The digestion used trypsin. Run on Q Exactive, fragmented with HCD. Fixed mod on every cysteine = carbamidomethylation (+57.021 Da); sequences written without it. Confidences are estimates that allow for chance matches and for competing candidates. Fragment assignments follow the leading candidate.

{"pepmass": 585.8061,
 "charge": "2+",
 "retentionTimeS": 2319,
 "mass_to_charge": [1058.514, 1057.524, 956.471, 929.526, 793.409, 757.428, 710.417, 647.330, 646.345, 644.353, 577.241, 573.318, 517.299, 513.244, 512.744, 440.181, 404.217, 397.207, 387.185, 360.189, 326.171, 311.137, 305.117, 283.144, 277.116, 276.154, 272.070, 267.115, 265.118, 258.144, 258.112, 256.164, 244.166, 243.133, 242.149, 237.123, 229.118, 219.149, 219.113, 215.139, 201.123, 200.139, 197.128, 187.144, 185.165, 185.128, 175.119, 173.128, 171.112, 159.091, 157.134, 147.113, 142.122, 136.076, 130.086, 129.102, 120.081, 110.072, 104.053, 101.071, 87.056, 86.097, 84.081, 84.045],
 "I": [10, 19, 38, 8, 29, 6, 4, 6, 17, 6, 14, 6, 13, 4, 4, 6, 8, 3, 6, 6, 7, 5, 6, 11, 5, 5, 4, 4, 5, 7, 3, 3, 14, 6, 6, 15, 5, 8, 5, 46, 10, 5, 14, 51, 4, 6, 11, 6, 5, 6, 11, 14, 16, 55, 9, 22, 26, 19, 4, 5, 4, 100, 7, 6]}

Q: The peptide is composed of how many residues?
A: Its length is 9 residues.

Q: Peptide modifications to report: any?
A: Modifications to report: none.

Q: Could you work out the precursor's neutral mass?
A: Neutral mass = 2 × (m/z − 1.00728) = 1169.598 Da.

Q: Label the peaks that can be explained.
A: imm(E-H2O) at 84.045; imm(K-NH3) at 84.081; imm(L/I) at 86.097; imm(Q) at 101.071; imm(F) at 120.081; y1-H2O at 129.102; y1-NH3 at 130.086; imm(Y) at 136.076; y1 at 147.113; a2 at 187.144; b2-H2O at 197.128; b2 at 215.139; internal TY-CO at 237.123; internal LQ at 242.149; internal EL at 243.133; y2-H2O at 258.144; internal TY at 265.118; y2 at 276.154; internal FE at 277.116; internal YF-CO at 283.144; internal YF at 311.137; b3-H2O at 360.189; y3-NH3 at 387.185; y6(2+) at 397.207; y3 at 404.217; internal YFE at 440.181; y4 at 517.299; y5 at 646.345; y6 at 793.409; y7 at 956.471; y8 at 1057.524

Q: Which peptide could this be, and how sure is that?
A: ITYFELQEK
Estimated confidence: confident, 99%
Competing matches: -